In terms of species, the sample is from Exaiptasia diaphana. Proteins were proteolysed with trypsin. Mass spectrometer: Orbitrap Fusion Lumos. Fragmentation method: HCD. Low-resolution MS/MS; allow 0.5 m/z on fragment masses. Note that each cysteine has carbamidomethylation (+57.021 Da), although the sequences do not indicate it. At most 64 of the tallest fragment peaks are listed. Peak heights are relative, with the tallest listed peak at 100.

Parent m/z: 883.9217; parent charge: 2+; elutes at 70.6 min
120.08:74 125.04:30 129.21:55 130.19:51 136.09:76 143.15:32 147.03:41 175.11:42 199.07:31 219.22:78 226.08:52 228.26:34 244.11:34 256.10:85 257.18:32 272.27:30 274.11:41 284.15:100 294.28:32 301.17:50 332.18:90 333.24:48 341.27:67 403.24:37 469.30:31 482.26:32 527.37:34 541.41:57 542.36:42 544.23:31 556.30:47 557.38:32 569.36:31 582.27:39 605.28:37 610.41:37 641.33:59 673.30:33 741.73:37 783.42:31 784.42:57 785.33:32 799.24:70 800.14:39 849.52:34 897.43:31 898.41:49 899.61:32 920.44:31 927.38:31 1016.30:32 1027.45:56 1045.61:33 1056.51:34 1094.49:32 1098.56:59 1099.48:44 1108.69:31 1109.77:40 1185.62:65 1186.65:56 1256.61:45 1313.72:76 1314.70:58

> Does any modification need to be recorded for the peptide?
None to report.

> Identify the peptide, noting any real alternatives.
  GLPWGASAEDVQDFFK	firm

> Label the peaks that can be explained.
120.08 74 immonium F
125.04 30 ?
129.21 55 ?
130.19 51 ?
136.09 76 ?
143.15 32 a2
147.03 41 y1
175.11 42 ?
199.07 31 ?
219.22 78 ?
226.08 52 ?
228.26 34 ?
244.11 34 ?
256.10 85 ?
257.18 32 ?
272.27 30 ?
274.11 41 ?
284.15 100 ?
294.28 32 y2
301.17 50 ?
332.18 90 ?
333.24 48 ?
341.27 67 ?
403.24 37 ?
469.30 31 ?
482.26 32 ?
527.37 34 ?
541.41 57 ?
542.36 42 ?
544.23 31 ?
556.30 47 y4
557.38 32 ?
569.36 31 ?
582.27 39 b6
605.28 37 ?
610.41 37 ?
641.33 59 ?
673.30 33 ?
741.73 37 ?
783.42 31 y6
784.42 57 ?
785.33 32 ?
799.24 70 ?
800.14 39 ?
849.52 34 ?
897.43 31 ?
898.41 49 y7
899.61 32 y7 isotope
920.44 31 ?
927.38 31 ?
1016.30 32 ?
1027.45 56 y8
1045.61 33 ?
1056.51 34 ?
1094.49 32 ?
1098.56 59 y9
1099.48 44 y9 isotope
1108.69 31 ?
1109.77 40 ?
1185.62 65 y10
1186.65 56 y10 isotope
1256.61 45 y11
1313.72 76 y12
1314.70 58 y12 isotope

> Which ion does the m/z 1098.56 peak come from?
m/z: 1098.56 | Ion: y9 | Description: the last 9 residues (AEDVQDFFK), charge 1+

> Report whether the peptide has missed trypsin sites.
There are none.